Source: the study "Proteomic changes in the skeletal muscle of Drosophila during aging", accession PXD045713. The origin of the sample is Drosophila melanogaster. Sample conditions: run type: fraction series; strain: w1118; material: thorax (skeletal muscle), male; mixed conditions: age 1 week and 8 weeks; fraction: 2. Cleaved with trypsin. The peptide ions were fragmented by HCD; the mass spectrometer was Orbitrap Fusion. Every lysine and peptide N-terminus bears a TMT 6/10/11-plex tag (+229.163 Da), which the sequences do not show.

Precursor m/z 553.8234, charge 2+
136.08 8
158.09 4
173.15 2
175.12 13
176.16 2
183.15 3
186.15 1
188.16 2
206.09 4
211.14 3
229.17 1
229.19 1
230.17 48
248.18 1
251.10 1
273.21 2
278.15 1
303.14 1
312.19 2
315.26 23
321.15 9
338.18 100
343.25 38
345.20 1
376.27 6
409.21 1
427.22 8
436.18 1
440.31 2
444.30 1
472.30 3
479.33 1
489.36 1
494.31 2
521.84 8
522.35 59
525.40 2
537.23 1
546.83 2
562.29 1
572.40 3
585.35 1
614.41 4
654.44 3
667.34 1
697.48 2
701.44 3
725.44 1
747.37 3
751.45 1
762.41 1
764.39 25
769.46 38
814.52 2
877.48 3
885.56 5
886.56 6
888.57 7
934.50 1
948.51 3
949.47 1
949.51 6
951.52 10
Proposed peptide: LPLTDYR
ID confidence: strong, 95%
Elemental formula: C48[13C]4H84N11[15N]O14 | Theoretical neutral mass: 1105.6334 Da | Matched intensity: 67% | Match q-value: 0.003
Ion assignments: 175.12 is y1, 338.18 is y2, 667.34 is y5, 764.39 is y6, 343.25 is b1, 440.31 is b2, 654.44 is b4, 769.46 is b5, 158.09 is y1-17, 321.15 is y2-17, 436.18 is y3-17, 537.23 is y4-17, 747.37 is y6-17, 751.45 is b5-18, 315.26 is a1, 525.40 is a3, 183.15 is int(PL-28), 211.14 is int(PL), 312.19 is int(PLT), 427.22 is int(PLTD), 136.08 is immonium Y, 230.17 is intact tag